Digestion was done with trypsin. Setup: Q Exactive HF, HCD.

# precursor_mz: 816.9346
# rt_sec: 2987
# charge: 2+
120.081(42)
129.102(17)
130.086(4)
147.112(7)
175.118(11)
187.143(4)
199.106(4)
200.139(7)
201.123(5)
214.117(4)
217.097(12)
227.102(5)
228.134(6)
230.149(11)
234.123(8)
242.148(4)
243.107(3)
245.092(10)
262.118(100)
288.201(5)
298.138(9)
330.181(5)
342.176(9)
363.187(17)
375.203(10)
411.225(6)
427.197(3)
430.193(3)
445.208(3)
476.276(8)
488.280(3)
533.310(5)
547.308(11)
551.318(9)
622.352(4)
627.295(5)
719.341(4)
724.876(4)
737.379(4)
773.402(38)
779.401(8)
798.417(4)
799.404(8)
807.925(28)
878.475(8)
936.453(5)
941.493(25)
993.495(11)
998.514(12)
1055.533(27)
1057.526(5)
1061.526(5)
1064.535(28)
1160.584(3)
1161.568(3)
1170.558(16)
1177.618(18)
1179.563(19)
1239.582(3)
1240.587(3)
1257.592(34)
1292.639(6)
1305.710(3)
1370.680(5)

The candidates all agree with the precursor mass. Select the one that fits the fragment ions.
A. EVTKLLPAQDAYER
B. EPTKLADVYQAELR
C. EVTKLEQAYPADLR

B, that is, EPTKLADVYQAELR. b and y ions that find a matching peak: 1 for A, 10 for B and 2 for C.

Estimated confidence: confident, 99%
Peak annotations: y1 at 175.118 | a2 at 199.106 | b2 at 227.102 | y2 at 288.201 | y4 at 488.280 | b5-18 at 551.318 | b6-18 at 622.352 | b7-18 at 737.379 | y6 at 779.401 | parent-18^2 at 807.925 | y7 at 878.475 | y8 at 993.495 | y9 at 1064.535 | y10-17 at 1160.584 | y10 at 1177.618 | y11 at 1305.710